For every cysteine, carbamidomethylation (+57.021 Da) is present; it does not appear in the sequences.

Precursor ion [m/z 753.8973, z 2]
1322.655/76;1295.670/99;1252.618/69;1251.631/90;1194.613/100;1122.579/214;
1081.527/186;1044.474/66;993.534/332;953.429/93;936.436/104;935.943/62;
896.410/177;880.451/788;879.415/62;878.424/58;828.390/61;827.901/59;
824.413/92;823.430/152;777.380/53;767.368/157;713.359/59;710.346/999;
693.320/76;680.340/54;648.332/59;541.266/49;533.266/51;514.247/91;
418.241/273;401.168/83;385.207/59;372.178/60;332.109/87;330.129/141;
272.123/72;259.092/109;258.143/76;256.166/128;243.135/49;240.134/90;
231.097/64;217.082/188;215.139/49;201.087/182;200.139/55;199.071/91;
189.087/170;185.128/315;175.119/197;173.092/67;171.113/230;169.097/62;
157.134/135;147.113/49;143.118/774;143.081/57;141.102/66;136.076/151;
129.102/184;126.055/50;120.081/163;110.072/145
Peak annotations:
  175.119 y1
  710.346 y6
  823.430 y7
  880.451 y8
  993.534 y9
  1122.579 y10
  1251.631 y11
  1322.655 y12
  185.128 b2
  256.166 b3
  385.207 b4
  514.247 b5
  693.320 y6-NH3
  157.134 a2
  143.081 int. AA
  143.118 int. LG-CO
  171.113 int. LG
  173.092 int. AE-CO
  189.087 int. TS
  201.087 int. AE
  215.139 int. T(fo)L-CO
  231.097 int. ET(fo)-CO
  243.135 int. T(fo)L
  259.092 int. ET(fo)
  272.123 int. AAE
  330.129 int. AET(fo)
  372.178 int. ET(fo)L
  401.168 int. AAET(fo)
  136.076 Y immonium
What it could be: {"LAAET(fo)LGLPTSSYR": "90%"}
Precursor mass error: +5.0 ppm
Explained intensity: 64%
Cleavages seen: 8 of 13
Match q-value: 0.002
Observed mass: 1505.780 Da
Stretches of unproven order: L1-A2, P9-Y13

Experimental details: Proteins were digested with trypsin. Fragmentation was carried out by HCD, with Q Exactive HF as the instrument.